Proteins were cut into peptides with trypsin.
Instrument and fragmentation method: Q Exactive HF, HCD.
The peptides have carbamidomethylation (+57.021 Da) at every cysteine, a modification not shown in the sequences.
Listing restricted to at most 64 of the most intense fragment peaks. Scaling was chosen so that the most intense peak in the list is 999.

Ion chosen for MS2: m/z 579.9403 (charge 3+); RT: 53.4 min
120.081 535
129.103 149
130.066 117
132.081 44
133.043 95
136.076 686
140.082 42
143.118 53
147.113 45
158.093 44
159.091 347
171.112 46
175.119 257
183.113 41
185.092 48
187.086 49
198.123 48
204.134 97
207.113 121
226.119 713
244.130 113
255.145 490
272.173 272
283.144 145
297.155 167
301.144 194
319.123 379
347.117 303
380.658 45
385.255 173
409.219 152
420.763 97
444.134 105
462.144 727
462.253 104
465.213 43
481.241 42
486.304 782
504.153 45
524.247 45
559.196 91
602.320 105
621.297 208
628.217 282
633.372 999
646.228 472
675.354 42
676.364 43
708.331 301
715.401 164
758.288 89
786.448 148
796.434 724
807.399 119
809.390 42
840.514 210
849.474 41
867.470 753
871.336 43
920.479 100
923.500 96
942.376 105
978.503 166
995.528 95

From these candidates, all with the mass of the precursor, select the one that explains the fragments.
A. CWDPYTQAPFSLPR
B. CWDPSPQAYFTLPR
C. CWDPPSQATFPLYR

Result: B, CWDPSPQAYFTLPR. For the b and y ions, the match counts are 6 for A, 14 for B and 9 for C.

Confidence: near certain, 99%
Peak annotations:
* 633.372 = y(5)
* 486.304 = y(4)
* 867.470 = y(7)
* 462.144 = b(3)
* 796.434 = y(6)
* 226.119 = PQ internal
* 136.076 = imm. Y
* 120.081 = imm. F
* 255.145 = y(2)-NH3
* 646.228 = b(5)
* 319.123 = a(2)
* 159.091 = imm. W
* 347.117 = b(2)
* 708.331 = PQAYFT internal
* 628.217 = b(5)-H2O
* 272.173 = y(2)
* 175.119 = y(1)
* 385.255 = y(3)
* 297.155 = PQA internal
* 978.503 = y(8)-NH3
* 444.134 = b(3)-H2O
* 942.376 = b(8)
* 133.043 = a(1)
* 995.528 = y(8)
* 559.196 = b(4)
* 185.092 = PS internal
* 198.123 = PQ-CO internal
* 158.093 = y(1)-NH3
* 871.336 = b(7)
* 481.241 = PSPQA internal